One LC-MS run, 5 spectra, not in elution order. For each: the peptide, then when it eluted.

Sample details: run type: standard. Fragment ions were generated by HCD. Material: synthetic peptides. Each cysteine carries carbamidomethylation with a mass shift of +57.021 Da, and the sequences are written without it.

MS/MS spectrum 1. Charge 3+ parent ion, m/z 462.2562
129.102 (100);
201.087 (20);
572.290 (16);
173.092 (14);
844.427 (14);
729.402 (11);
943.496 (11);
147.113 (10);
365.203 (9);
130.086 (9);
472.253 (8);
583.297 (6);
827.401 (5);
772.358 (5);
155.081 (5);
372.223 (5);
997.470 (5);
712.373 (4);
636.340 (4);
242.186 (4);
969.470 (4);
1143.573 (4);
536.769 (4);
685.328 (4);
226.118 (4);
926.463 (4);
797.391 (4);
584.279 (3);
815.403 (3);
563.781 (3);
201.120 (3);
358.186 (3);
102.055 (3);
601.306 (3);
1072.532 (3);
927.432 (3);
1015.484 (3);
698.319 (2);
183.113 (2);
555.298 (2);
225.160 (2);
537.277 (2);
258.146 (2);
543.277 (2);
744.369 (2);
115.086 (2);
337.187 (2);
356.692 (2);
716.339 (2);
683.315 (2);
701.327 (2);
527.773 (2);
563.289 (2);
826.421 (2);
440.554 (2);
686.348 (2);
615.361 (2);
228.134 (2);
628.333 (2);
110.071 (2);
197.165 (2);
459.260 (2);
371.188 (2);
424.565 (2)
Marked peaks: E immonium at 102.055, y1-18 at 129.102, y1-17 at 130.086, y1 at 147.113, b2-17 at 225.160, b2 at 242.186, y2-17 at 258.146, y6-17^2 at 356.692, y9^3 at 358.186, y6^2 at 365.203, y3 at 372.223, y11^3 at 424.565, y4 at 459.260, y8^2 at 472.253, y9-18^2 at 527.773, y9^2 at 536.769, y10-18^2 at 563.289, y10-17^2 at 563.781, y10^2 at 572.290, y5 at 615.361, y11^2 at 636.340, y6-17 at 712.373, y6 at 729.402, y7-18 at 826.421, y7-17 at 827.401, y7 at 844.427, y8-17 at 926.463, y8 at 943.496, y9 at 1072.532, y10 at 1143.573
Possible identities:
- LKAEVDNRSPQK [0.99]
Elution time: 12.6 minutes

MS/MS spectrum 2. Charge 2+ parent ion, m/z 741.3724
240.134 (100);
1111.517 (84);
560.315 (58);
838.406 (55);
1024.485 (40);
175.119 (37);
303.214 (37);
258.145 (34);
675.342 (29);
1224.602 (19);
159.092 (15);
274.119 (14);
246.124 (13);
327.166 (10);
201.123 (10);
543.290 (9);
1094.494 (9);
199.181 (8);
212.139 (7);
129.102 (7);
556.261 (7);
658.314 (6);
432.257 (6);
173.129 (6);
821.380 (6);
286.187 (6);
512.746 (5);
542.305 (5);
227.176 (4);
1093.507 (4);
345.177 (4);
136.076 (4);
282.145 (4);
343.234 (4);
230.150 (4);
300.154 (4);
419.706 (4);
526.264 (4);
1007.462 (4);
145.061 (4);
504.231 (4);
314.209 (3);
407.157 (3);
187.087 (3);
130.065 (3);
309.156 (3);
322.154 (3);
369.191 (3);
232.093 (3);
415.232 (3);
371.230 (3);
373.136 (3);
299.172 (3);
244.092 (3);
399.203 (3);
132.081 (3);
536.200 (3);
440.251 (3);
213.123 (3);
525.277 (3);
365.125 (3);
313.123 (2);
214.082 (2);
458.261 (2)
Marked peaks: Y immonium at 136.076, b2 at 145.061, W immonium at 159.092, int(SL-28) at 173.129, y1 at 175.119, int(LL-28) at 199.181, int(SL) at 201.123, int(LL) at 227.176, a3 at 230.150, b3-18 at 240.134, int(DQ) at 244.092, int(SW-28) at 246.124, b3 at 258.145, int(SW) at 274.119, y2-17 at 286.187, y2 at 303.214, int(SLL) at 314.209, a4 at 343.234, b4 at 371.230, int(DQE) at 373.136, int(YDQ) at 407.157, y3-17 at 415.232, y6^2 at 419.706, y3 at 432.257, b5-18 at 440.251, b5 at 458.261, y7-17^2 at 504.231, y7^2 at 512.746, int(YDQE) at 536.200, y4-18 at 542.305, y4-17 at 543.290, y8^2 at 556.261, y4 at 560.315, y5-17 at 658.314, y5 at 675.342, y6-17 at 821.380, y6 at 838.406, y7-17 at 1007.462, y7 at 1024.485, y8-18 at 1093.507, y8-17 at 1094.494, y8 at 1111.517, y9 at 1224.602
Possible identities:
- GSLLSWYDQEKR [0.99]
Elution time: 37.1 minutes

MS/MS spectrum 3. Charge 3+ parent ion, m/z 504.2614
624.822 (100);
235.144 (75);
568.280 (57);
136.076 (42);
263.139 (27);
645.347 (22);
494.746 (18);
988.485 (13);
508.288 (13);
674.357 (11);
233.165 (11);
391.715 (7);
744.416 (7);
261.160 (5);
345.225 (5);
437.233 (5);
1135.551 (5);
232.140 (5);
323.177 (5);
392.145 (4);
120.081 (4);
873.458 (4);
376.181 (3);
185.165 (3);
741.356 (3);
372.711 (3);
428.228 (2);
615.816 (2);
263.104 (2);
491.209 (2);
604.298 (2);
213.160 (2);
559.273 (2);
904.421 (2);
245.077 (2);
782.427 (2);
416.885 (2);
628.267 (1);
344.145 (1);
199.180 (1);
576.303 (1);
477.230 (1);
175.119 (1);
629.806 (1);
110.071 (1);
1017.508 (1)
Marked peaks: H immonium at 110.071, F immonium at 120.081, Y immonium at 136.076, y1 at 175.119, int(VI-28) at 185.165, int(VI) at 213.160, y2 at 232.140, int(IF-28) at 233.165, a2 at 235.144, int(DE) at 245.077, int(IF) at 261.160, int(FD) at 263.104, b2 at 263.139, y5^2 at 323.177, int(DEV) at 344.145, y3 at 345.225, y6^2 at 372.711, int(FDE) at 392.145, y10^3 at 416.885, y7-18^2 at 428.228, y7^2 at 437.233, y8^2 at 494.746, y4 at 508.288, y9-18^2 at 559.273, y9^2 at 568.280, y10-18^2 at 615.816, y10^2 at 624.822, y5 at 645.347, y11^2 at 674.357, y6 at 744.416, y7 at 873.458, y8 at 988.485, y9 at 1135.551
Possible identities:
- YVIFDEVHYLGR [0.99]
Elution time: 42.8 minutes

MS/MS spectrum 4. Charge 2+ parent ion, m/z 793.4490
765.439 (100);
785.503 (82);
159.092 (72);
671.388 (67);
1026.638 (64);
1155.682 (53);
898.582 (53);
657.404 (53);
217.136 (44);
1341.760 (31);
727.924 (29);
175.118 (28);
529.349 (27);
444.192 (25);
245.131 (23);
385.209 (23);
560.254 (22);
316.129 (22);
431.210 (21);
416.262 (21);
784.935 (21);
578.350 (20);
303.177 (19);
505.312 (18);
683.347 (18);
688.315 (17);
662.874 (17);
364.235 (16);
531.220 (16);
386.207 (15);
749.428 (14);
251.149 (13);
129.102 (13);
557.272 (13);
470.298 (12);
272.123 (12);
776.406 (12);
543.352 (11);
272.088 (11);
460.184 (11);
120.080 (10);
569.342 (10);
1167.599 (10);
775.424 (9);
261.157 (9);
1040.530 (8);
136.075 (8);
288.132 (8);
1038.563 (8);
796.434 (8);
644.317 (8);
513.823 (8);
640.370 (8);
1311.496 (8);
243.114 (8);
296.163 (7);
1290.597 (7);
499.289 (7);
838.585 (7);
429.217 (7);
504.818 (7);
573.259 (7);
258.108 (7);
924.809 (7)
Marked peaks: W immonium at 159.092, y1 at 175.118, a2 at 217.136, b2 at 245.131, int(EQ) at 258.108, int(WE-28) at 288.132, y2 at 303.177, int(WE) at 316.129, y3 at 416.262, b3 at 431.210, int(EQIK) at 499.289, y8-17^2 at 505.312, y8^2 at 513.823, y4 at 529.349, int(LWEQ) at 557.272, b4 at 560.254, y9-18^2 at 569.342, y9^2 at 578.350, y5-17 at 640.370, y5 at 657.404, y10-17^2 at 662.874, y10^2 at 671.388, b5 at 688.315, y11^2 at 727.924, precursor-17^2 at 784.935, y6 at 785.503, y7 at 898.582, y8 at 1026.638, b8-17 at 1040.530, y9 at 1155.682, y10 at 1341.760
Possible identities:
- MLWEQIKQIIQR [0.99]
Elution time: 49.0 minutes

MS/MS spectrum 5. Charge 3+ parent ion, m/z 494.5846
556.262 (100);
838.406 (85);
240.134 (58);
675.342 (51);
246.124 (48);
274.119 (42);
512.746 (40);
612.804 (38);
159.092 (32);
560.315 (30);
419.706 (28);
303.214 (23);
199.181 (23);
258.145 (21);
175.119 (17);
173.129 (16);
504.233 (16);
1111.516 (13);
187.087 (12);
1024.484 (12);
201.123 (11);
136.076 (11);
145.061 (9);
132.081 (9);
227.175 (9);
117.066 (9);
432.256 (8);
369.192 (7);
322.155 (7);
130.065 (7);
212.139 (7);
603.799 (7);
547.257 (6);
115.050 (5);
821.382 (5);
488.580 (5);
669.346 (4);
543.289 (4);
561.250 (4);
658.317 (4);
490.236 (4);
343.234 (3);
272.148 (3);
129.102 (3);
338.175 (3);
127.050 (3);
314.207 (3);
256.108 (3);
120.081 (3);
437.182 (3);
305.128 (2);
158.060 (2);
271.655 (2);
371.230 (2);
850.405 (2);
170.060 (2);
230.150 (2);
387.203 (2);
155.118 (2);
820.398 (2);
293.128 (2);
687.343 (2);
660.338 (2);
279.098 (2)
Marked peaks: a2 at 117.066, b2-18 at 127.050, Y immonium at 136.076, b2 at 145.061, W immonium at 159.092, int(SL-28) at 173.129, y1 at 175.119, int(LL-28) at 199.181, int(SL) at 201.123, int(LL) at 227.175, a3 at 230.150, b3-18 at 240.134, int(SW-28) at 246.124, int(SW-18) at 256.108, b3 at 258.145, y4-18^2 at 271.655, y4-17^2 at 272.148, int(SW) at 274.119, int(YD) at 279.098, y2 at 303.214, int(SLL) at 314.207, y5^2 at 338.175, a4 at 343.234, int(LSW-18) at 369.192, b4 at 371.230, int(LSW) at 387.203, y6^2 at 419.706, y3 at 432.256, int(SWY) at 437.182, precursor-18^3 at 488.580, y7-17^2 at 504.233, y7^2 at 512.746, y4-17 at 543.289, y8-18^2 at 547.257, y8^2 at 556.262, y4 at 560.315, y9-18^2 at 603.799, y9^2 at 612.804, y5-17 at 658.317, y10-18^2 at 660.338, y10^2 at 669.346, y5 at 675.342, y6-18 at 820.398, y6-17 at 821.382, y6 at 838.406, y7 at 1024.484, y8 at 1111.516
Possible identities:
- GSLLSWYDQEKR [0.99]
Elution time: 37.0 minutes